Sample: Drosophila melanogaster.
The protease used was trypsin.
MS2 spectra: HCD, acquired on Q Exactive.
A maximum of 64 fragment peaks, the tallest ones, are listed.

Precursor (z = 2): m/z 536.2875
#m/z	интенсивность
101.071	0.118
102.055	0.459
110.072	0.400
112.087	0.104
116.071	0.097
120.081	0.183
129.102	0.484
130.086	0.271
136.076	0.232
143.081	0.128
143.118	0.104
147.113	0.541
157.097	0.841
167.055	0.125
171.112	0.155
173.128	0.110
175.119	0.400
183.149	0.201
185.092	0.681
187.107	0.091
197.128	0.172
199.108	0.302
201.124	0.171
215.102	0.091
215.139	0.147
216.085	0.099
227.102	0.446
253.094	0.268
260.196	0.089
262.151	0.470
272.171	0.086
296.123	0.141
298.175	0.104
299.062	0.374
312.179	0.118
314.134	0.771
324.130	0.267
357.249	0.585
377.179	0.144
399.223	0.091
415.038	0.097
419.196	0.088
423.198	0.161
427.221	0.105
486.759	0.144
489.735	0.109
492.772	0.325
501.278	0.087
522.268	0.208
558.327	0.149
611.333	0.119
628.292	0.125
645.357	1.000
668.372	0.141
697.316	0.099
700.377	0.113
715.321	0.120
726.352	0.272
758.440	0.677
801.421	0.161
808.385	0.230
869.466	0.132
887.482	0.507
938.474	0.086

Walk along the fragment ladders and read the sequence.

Charge 2+ and m/z 536.2875 put the neutral mass of the precursor at 1070.560 Da.

Start at 19.018 (water plus a proton) and follow the y series from the C-terminus:
y1 147.113: +128.095 = K
y2 260.196: +113.083 = L/I
y3 357.249: +97.053 = P
y5 558.327: +201.078 = a gap, perhaps N + S
y6 645.357: +87.030 = S
y7 758.440: +113.083 = L/I
y8 887.482: +129.042 = E
Spacing between the final y ion and MH+: 184.09 = a gap, perhaps P + S

b ladder, read from the N-terminal end, beginning with a proton (1.007):
b2 185.092: +184.085 = a gap, perhaps P + S
b3 314.134: +129.042 = E
b4 427.221: +113.087 = L/I
b ion 715.321: +288.100 = a gap, left open
Remainder from the last b ion to MH+ minus water: 338.24 = a gap, left open

Sequence with mass gaps: <184.085>ELS<201.078>PLK. L is written for L/I.

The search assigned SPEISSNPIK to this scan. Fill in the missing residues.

The gap of 184.085 is SP, calculated 184.085.
The gap of 201.078 is SN, calculated 201.075.
Peptide mass: 1070.561 Da (calculated).

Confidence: firm
Annotation: 102.055 E immonium, 129.102 y1-H2O+, 130.086 y1-NH3+, 147.113 y1+, 157.097 a2+, 173.128 internal IS-CO, 185.092 b2+, 199.108 internal PE-CO, 201.124 internal IS, 227.102 internal PE, 260.196 y2+, 296.123 b3-H2O+, 314.134 b3+, 357.249 y3+, 399.223 a4+, 427.221 b4+, 492.772 y9++, 558.327 y5+, 628.292 internal PEISSN, 645.357 y6+, 697.316 b7-H2O+, 715.321 b7+, 758.440 y7+, 869.466 y8-H2O+, 887.482 y8+